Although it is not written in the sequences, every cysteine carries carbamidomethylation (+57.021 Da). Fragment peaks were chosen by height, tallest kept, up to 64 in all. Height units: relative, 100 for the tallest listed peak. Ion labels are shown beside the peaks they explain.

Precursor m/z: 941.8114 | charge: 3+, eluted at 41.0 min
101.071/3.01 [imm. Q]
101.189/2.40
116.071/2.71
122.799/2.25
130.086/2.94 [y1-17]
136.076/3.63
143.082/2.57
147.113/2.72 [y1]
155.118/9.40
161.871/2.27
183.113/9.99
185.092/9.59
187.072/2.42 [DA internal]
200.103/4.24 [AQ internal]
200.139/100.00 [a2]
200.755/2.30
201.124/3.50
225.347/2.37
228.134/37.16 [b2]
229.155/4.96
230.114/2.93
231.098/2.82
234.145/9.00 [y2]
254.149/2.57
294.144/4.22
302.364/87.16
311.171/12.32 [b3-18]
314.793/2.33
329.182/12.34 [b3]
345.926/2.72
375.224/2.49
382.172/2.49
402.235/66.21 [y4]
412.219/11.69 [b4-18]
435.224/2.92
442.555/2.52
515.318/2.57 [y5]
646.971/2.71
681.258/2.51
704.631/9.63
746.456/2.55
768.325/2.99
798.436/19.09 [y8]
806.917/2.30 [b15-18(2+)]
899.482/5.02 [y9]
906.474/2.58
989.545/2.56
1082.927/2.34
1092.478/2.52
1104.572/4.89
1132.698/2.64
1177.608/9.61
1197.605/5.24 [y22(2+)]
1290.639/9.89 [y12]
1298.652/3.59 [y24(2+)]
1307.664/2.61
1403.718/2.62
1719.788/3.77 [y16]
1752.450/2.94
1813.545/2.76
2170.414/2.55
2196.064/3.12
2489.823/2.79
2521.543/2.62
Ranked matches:
1) NITTPTLIIHAQDDPFM(ox)TPDAIPASK (prob. 90%)
Modifications: oxidation on M17
Calculated mass: 2822.4160 Da
Precursor error: -1.3 ppm
Matched intensity: 57%
Bonds covered: 11 of 25
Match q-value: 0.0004
Protein: Hydrolase (JBJ86_02745, A0AAN5SZQ1)
Taxon: Legionella pneumophila
Observed mass: 2822.412 Da

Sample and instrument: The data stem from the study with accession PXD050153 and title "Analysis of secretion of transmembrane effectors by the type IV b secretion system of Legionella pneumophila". Biological source: Legionella pneumophila. The sample was digested using trypsin. The fragmentation method was HCD, and the measurements were made on Q Exactive.